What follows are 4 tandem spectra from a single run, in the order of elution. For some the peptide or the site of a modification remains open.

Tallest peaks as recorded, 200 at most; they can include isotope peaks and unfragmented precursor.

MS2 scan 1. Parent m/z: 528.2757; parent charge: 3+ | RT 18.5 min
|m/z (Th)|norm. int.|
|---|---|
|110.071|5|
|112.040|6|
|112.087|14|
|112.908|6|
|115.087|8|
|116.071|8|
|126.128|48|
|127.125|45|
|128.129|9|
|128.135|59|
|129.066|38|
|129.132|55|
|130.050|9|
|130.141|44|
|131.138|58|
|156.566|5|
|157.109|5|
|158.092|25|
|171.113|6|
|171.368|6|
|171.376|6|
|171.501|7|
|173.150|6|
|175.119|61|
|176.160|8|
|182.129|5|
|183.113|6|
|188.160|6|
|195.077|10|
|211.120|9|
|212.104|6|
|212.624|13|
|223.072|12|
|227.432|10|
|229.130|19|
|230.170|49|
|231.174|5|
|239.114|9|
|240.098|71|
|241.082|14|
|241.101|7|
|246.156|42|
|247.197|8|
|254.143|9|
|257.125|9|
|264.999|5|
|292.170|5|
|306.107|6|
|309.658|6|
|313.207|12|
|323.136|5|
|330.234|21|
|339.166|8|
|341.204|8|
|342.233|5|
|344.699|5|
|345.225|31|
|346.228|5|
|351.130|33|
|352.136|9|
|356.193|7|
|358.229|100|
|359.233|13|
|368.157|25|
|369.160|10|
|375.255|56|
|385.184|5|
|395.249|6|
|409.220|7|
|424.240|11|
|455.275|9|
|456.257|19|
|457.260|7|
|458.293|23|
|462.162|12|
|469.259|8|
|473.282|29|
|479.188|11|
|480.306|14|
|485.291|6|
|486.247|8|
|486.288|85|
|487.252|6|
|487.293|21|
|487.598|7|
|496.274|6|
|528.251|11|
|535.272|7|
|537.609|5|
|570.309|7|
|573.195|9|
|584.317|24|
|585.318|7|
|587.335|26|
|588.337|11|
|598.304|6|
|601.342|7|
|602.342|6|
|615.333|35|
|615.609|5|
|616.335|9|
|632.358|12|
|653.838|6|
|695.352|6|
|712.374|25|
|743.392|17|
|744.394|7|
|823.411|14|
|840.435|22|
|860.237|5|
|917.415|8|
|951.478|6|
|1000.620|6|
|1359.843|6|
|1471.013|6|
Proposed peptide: (tmt)-QQEQQQ(-nh3)QQVAR
P(correct): 65%
Not ruled out: (tmt)-QQEQQQQ(-nh3)QVAR, 5%
Fragment ions (first sequence):
- b1, 358.229
- b2, 486.288
- int QQ(-nh3), 240.098
- y1, 175.119
- reporter ion, 128.135
- reporter ion, 131.138
- reporter ion, 129.132
- whole tag, 230.170
- reporter ion, 126.128
- reporter ion, 127.125
- reporter ion, 130.141
- y2, 246.156
- b3, 615.333
- y3, 345.225
- y4, 473.282
- a3, 587.335
- y1-NH3, 158.092
- int QQQ(-nh3), 368.157
- y6, 712.374
- y5-NH3, 584.317
- a2, 458.293
- y7, 840.435
- a1, 330.234
- b2 isotope, 487.293
- y4-NH3, 456.257
- y2-NH3, 229.130
- b4, 743.392
- y7-NH3, 823.411
- imm R-NH3, 112.087
- b1 isotope, 359.233
- a3 isotope, 588.337
- int QQQ(-nh3) isotope, 369.160
- reporter ion, 128.129
- y4-H2O, 455.275
- int QQ, 257.125
- b3 isotope, 616.335
- b2-NH3, 469.259
- y5, 601.342
- y5-NH3 isotope, 585.318
- y4-NH3 isotope, 457.260
- int QQV, 356.193
- b4 isotope, 744.394
- int QQ(-nh3) isotope, 241.101
- int QQ(-nh3)-CO, 212.104
- b3-NH3, 598.304
- y6-NH3, 695.352
- int VA, 171.113
- y3 isotope, 346.228
- whole tag isotope, 231.174
- y1-H2O, 157.109

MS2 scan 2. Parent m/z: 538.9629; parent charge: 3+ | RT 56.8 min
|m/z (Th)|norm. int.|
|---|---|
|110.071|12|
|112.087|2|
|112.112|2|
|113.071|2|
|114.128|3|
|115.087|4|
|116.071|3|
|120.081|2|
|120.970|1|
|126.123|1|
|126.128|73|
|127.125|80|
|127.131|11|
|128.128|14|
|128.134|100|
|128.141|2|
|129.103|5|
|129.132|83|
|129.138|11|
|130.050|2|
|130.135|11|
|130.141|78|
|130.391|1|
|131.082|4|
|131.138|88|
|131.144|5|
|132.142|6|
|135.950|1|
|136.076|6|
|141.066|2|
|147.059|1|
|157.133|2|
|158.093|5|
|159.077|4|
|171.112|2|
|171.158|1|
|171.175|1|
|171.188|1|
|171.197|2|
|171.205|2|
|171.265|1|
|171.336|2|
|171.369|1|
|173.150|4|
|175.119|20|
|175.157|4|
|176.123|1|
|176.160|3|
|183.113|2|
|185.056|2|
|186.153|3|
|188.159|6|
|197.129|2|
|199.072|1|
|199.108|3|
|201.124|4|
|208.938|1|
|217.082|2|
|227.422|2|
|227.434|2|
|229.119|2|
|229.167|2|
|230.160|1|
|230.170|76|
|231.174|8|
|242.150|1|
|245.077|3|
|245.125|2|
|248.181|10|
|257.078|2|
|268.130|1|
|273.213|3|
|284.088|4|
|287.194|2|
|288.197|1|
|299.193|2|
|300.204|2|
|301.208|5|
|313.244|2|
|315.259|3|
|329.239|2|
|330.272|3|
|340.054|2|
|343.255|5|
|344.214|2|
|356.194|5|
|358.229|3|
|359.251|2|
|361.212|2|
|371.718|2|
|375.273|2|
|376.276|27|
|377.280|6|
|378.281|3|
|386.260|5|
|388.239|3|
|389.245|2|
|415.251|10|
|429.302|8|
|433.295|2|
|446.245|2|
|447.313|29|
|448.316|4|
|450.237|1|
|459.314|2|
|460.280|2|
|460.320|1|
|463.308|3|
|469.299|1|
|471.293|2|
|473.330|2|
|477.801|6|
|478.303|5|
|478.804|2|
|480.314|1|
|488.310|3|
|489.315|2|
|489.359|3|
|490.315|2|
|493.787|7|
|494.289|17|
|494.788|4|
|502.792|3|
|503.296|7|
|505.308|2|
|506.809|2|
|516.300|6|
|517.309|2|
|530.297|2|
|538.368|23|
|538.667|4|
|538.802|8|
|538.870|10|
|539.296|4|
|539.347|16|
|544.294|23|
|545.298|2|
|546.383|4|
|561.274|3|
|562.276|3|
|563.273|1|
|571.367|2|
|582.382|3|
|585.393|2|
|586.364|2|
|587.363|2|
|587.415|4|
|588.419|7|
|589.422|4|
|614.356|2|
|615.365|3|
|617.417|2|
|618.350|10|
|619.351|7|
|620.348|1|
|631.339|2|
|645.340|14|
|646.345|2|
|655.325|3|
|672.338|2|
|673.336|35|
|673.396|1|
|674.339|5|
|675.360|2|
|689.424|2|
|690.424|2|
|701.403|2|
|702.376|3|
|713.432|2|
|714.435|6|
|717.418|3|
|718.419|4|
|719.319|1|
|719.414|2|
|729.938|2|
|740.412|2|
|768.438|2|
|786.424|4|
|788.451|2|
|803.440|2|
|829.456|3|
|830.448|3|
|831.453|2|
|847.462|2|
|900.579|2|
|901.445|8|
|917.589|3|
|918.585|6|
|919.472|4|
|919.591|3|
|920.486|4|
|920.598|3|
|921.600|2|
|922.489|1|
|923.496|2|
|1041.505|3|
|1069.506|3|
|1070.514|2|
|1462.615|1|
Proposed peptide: (tmt)-AGGEELDE(-h2o)GVAK(tmt)
P(correct): 80%
Not ruled out: (tmt)-AGGEELD(-h2o)EGVAK(tmt), 5%
Fragment ions (first sequence):
- reporter ion, 128.134
- reporter ion, 131.138
- reporter ion, 129.132
- reporter ion, 127.125
- reporter ion, 130.141
- whole tag, 230.170
- reporter ion, 126.128
- b5, 673.336
- y2, 447.313
- y1, 376.276
- b4, 544.294
- reporter ion, 128.128
- a5, 645.340
- reporter ion, 129.138
- reporter ion, 130.135
- reporter ion, 127.131
- b3, 415.251
- b7, 901.445
- whole tag isotope, 231.174
- y2-H2O, 429.302
- a4, 516.300
- reporter ion isotope, 132.142
- y1 isotope, 377.280
- y5, 714.435
- b5 isotope, 674.339
- b1, 301.208
- reporter ion, 131.144
- int DE(-h2o)G, 284.088
- y3, 546.383
- y2 isotope, 448.316
- b6, 786.424
- b9, 1069.506
- a1, 273.213
- a9, 1041.505
- y1 2nd isotope, 378.281
- b5-H2O, 655.325
- b2, 358.229
- y6, 829.456
- b4 isotope, 545.298
- reporter ion, 128.141
- b9 isotope, 1070.514
- y1-NH3, 359.251
- y4-H2O, 585.393
- a5 isotope, 646.345
- int E(-h2o)GV, 268.130
- reporter ion, 126.123

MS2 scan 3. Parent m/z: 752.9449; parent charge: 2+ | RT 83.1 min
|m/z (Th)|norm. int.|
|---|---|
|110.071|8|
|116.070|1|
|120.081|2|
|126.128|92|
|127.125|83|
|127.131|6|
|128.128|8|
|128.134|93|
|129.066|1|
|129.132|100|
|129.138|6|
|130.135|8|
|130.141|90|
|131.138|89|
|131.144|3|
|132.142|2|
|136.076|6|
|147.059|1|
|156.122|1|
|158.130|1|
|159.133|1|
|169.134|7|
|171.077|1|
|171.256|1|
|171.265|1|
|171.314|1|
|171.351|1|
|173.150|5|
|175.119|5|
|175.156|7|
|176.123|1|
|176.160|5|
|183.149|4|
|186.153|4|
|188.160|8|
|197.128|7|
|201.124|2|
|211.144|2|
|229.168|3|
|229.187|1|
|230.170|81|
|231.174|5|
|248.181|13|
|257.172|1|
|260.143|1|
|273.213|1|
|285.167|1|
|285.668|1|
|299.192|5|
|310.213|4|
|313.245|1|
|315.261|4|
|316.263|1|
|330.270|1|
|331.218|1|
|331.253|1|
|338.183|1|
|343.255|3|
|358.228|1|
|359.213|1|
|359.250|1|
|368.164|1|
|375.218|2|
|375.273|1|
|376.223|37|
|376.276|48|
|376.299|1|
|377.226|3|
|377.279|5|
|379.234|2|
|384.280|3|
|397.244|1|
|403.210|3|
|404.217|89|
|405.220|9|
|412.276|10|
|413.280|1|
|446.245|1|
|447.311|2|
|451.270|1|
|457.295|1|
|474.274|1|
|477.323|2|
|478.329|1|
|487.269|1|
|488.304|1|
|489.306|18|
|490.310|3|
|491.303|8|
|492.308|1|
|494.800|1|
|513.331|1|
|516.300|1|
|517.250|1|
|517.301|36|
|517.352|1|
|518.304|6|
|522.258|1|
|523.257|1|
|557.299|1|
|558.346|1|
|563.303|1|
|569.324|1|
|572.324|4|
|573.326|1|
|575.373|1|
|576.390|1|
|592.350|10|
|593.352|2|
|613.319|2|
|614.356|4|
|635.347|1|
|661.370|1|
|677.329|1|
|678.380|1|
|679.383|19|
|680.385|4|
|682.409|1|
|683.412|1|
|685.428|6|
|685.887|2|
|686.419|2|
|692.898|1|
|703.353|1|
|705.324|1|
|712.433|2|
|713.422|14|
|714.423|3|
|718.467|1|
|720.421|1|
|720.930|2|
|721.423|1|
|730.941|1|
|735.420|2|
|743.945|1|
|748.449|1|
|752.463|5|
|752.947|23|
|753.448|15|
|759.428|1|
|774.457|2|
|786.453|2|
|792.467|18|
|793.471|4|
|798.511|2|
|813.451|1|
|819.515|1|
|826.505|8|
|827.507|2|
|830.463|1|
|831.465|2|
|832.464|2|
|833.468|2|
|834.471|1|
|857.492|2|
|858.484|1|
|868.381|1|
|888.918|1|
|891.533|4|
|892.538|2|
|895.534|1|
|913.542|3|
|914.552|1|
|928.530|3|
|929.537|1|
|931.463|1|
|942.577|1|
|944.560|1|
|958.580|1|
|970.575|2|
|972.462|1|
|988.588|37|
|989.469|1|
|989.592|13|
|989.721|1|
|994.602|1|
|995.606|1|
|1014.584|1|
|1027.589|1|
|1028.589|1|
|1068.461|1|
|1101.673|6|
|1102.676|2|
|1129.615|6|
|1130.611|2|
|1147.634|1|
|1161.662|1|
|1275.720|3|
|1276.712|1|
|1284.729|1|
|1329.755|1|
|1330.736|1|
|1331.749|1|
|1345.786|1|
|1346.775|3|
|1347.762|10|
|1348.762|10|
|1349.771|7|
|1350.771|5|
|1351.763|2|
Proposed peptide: [+229.1629]-C[+71.0371]LPVLSTDK[+229.1629]
P(correct): 90%
Not ruled out: n/a
Fragment ions:
- reporter ion, 129.132
- reporter ion, 128.134
- reporter ion, 126.128
- reporter ion, 130.141
- reporter ion, 131.138
- b1, 404.217
- reporter ion, 127.125
- whole tag, 230.170
- y1, 376.276
- y7, 988.588
- a1, 376.223
- b2, 517.301
- prec++, 752.947
- y4, 679.383
- y5, 792.467
- a2, 489.306
- prec++ isotope, 753.448
- b4, 713.422
- y7 isotope, 989.592
- y3, 592.350
- b1 isotope, 405.220
- reporter ion, 130.135
- b5, 826.505
- reporter ion, 128.128
- y2, 491.303
- int PV-CO, 169.134
- int PV, 197.128
- y8, 1101.673
- reporter ion, 127.131
- a4, 685.428
- b2 isotope, 518.304
- reporter ion, 129.138
- b8, 1129.615
- whole tag isotope, 231.174
- y1 isotope, 377.279
- int LPV, 310.213
- b3, 614.356
- y5 isotope, 793.471
- y6, 891.533
- y4 isotope, 680.385
- int LP-CO, 183.149
- a1 isotope, 377.226
- b4 isotope, 714.423
- b6, 913.542
- reporter ion, 131.144
- a2 isotope, 490.310
- y7-H2O, 970.575
- reporter ion isotope, 132.142
- int LP, 211.144
- int PVLSTD, 613.319
- a5, 798.511
- y8 isotope, 1102.676
- b8 isotope, 1130.611
- b5 isotope, 827.507
- y3 isotope, 593.352
- y6 isotope, 892.538
- y5-H2O, 774.457
- int LS, 201.124
- int PVLS, 397.244
- y1-NH3, 359.250
- y2 isotope, 492.308
- b7, 1014.584
- y4-H2O, 661.370
- y7++, 494.800
- prec-H2O++, 743.945
- b6 isotope, 914.552
- b6-H2O, 895.534
- y2-NH3, 474.274

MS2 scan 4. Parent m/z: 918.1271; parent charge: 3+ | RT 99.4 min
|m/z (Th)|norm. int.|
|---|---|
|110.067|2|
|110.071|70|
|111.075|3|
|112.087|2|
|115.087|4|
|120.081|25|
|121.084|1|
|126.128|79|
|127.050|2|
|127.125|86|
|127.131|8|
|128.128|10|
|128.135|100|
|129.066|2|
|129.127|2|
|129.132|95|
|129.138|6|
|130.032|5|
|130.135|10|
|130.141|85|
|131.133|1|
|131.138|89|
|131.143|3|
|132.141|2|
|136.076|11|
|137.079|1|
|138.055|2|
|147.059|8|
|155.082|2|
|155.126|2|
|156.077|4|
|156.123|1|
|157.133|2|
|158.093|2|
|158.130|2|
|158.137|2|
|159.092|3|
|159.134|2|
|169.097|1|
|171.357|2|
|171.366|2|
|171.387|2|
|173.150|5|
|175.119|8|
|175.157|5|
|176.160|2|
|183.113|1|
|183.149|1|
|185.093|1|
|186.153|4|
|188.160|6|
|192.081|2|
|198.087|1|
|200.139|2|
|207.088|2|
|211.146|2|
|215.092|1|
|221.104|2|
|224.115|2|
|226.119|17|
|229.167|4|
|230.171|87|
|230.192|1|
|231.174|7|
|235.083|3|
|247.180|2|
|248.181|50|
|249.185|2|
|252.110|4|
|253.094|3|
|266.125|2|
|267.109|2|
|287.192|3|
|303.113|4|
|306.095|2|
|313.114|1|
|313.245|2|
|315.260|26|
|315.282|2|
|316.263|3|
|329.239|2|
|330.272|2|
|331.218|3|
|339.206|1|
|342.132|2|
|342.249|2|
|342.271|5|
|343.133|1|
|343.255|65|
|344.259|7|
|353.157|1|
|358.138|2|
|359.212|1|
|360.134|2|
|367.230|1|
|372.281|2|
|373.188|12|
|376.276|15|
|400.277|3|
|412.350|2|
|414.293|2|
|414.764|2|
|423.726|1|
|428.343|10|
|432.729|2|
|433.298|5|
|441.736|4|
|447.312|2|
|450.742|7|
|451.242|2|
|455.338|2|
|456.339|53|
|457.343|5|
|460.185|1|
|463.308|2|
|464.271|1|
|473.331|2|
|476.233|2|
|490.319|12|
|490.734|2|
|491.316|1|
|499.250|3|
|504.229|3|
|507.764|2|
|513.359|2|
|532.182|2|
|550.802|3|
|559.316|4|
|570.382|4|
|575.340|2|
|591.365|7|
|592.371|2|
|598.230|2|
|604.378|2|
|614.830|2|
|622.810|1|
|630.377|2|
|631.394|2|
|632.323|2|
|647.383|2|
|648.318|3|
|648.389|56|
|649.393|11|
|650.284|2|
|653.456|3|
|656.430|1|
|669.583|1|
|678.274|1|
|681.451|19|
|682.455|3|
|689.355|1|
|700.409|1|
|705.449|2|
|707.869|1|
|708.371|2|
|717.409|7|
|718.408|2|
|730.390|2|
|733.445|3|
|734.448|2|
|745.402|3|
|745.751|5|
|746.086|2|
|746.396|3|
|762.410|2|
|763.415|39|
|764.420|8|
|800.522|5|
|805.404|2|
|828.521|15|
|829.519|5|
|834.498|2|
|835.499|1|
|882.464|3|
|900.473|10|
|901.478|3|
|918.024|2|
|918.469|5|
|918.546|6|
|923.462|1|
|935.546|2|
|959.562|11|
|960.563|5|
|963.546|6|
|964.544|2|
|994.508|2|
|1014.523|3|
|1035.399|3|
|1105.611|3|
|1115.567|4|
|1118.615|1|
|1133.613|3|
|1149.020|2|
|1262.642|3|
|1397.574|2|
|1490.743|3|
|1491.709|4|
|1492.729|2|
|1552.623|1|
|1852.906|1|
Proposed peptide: [+229.1629]-IIPQFMC[+71.0371]QGGDFTNHN[+0.9840]GTGGK[+229.1629]
P(correct): 90%
Not ruled out: n/a
Fragment ions:
- reporter ion, 128.135
- reporter ion, 129.132
- reporter ion, 131.138
- whole tag, 230.171
- reporter ion, 127.125
- reporter ion, 130.141
- reporter ion, 126.128
- imm H, 110.071
- b1, 343.255
- y5, 648.389
- b2, 456.339
- y6, 763.415
- a1, 315.260
- imm F, 120.081
- b4, 681.451
- int PQ, 226.119
- b5, 828.521
- y1, 376.276
- y3, 490.319
- int PQF, 373.188
- b6, 959.562
- y5 isotope, 649.393
- y7, 900.473
- reporter ion, 128.128
- a2, 428.343
- reporter ion, 130.135
- y6 isotope, 764.420
- reporter ion, 127.131
- whole tag isotope, 231.174
- y4, 591.365
- y7++, 450.742
- b1 isotope, 344.259
- reporter ion, 129.138
- b2 isotope, 457.343
- b5 isotope, 829.519
- y2, 433.298
- a5, 800.522
- b6 isotope, 960.563
- y9, 1115.567
- int C[+71.0371]Q, 303.113
- y13, 1491.709
- y7-H2O++, 441.736
- int NH, 252.110
- b11, 1490.743
- y10, 1262.642
- b7, 1133.613
- y6-H2O, 745.402
- reporter ion, 131.143
- a4, 653.456
- y8-NH3++, 499.250
- imm H isotope, 111.075
- y8, 1014.523
- a1 isotope, 316.263
- y7 isotope, 901.478
- b4 isotope, 682.455
- a7, 1105.611
- int PQFM, 504.229
- int HN[+0.9840], 253.094
- y7-H2O, 882.464
- y6-NH3, 746.396
- y19++, 1149.020
- reporter ion isotope, 132.141
- y5-H2O, 630.377
- y7++ isotope, 451.242
- y8++, 507.764
- int NH-CO, 224.115
- reporter ion, 129.127
- y4 isotope, 592.371
- int C[+71.0371]QG, 360.134
- int QGGD, 358.138
- int IP, 211.146
- int MC[+71.0371], 306.095
- y10-H2O++, 622.810
- int PQFMC[+71.0371], 678.274
- int TNH, 353.157
- reporter ion, 131.133
- int IPQ, 339.206
- imm F isotope, 121.084
- int IP-CO, 183.149
- b14, 1852.906

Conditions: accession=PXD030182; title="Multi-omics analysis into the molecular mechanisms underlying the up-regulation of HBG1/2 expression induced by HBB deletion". The sample originates from Homo sapiens. FASP trypsin digestion, 6-plex TMT labelling, HPLC peptide fractionation, TiO2 phosphopeptide enrichment; nano-LC (EASY-nLC 1000) C18 gradient with formic acid/acetonitrile, Orbitrap Exploris 480, DDA top-15 HCD. The sample: strain: HUDEP2; material: cells; mixed conditions: wild type and HBB knockout. For digestion, trypsin was used. The peptide ions were fragmented by HCD.